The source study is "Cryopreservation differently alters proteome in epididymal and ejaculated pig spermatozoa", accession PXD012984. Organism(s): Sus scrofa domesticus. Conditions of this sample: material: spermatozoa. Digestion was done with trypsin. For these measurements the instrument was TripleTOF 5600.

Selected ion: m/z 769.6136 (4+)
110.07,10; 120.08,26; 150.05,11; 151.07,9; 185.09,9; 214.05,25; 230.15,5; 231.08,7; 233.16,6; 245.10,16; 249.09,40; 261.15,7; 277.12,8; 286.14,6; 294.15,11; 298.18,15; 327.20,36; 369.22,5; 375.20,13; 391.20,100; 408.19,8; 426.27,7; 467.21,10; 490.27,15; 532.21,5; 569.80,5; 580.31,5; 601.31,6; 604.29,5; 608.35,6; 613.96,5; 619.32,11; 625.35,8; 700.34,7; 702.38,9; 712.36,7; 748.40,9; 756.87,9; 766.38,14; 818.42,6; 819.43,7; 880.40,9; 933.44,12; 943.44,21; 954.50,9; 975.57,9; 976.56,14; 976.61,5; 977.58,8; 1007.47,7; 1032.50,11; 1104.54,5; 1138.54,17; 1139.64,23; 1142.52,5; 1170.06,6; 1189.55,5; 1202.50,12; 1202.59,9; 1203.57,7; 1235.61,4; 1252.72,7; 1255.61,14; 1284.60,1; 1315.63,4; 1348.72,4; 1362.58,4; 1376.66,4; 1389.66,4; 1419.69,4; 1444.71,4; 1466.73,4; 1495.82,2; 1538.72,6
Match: TM(+15.99)LFNIHSLEWDKELC(+57.02)EFFEVPM(+15.99)K
Posterior probability: 0.90
Lower-ranked matches: none found
Mods: oxidation on M2, carbamidomethylation on C16 and oxidation on M23; Elemental formula: C140H207N31O41S3; Mass error: +0.8 ppm; Explained intensity: 49%; Backbone bonds with an ion: 8 of 23; Measured neutral mass: 3074.425 Da; Order not shown by the fragments: T1-M2, L3-E10, W11-L15, C16-F18, M23-K24
Fragment assignments: 391.20 -> y3 | 249.09 -> b2 | 327.20 -> y3-CH4SO | 120.08 -> immonium F | 943.44 -> b8-NH3 | 298.18 -> b3-CH4SO | 490.27 -> y4 | 766.38 -> y6 | 375.20 -> internal LFN | 1202.50 -> y9 | 294.15 -> y2 | 619.32 -> y5 | 110.07 -> immonium H | 702.38 -> y6-CH4SO | 185.09 -> b2-CH4SO | 1202.59 -> b10 | 277.12 -> y2-NH3 | 231.08 -> b2-H2O | 426.27 -> y4-CH4SO | 601.31 -> y5-H2O | 532.21 -> internal ELC(+57.02)E | 1284.60 -> b20-H2O²⁺